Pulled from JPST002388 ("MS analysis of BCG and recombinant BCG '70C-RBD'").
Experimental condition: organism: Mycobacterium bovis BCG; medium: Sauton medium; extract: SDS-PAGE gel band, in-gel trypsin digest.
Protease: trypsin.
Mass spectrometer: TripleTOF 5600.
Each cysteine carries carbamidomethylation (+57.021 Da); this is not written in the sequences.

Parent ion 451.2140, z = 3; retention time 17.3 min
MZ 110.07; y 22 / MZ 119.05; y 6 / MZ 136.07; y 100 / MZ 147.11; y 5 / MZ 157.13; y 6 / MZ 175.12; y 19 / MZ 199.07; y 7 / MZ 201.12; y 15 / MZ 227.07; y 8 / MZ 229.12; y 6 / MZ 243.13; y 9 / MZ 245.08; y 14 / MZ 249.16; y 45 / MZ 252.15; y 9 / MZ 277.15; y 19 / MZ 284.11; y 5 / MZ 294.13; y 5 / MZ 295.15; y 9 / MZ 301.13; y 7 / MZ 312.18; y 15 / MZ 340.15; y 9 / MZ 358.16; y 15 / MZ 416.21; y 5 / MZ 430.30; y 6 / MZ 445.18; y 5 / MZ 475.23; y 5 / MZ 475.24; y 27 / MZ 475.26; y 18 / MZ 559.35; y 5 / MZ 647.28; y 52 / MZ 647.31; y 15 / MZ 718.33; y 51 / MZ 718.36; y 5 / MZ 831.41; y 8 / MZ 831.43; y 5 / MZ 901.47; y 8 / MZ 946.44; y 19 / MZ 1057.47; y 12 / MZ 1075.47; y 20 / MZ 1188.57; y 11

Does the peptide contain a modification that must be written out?
No, none.

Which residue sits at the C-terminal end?
Arginine, i.e. R.

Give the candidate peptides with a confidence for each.
* YLEDLAGDYHR [99%]

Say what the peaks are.
175.12 y1+ +R, 312.18 y2+ +H, 475.24 y3+ +Y, 647.28 y5+ +GD, 718.33 y6+ +A, 831.41 y7+ +L, 416.21 y7++, 946.44 y8+ +D, 1075.47 y9+ +E, 1188.57 y10+ +L, 277.15 b2+ +YL, 295.15 y2-NH3+, 1057.47 y9-H2O+, 249.16 a2+, 201.12 int. DL-CO, 229.12 int. DL, 243.13 int. LE, 245.08 int. ED, 301.13 int. YH, 358.16 int. LED, 110.07 Imm-H, 136.07 Imm-Y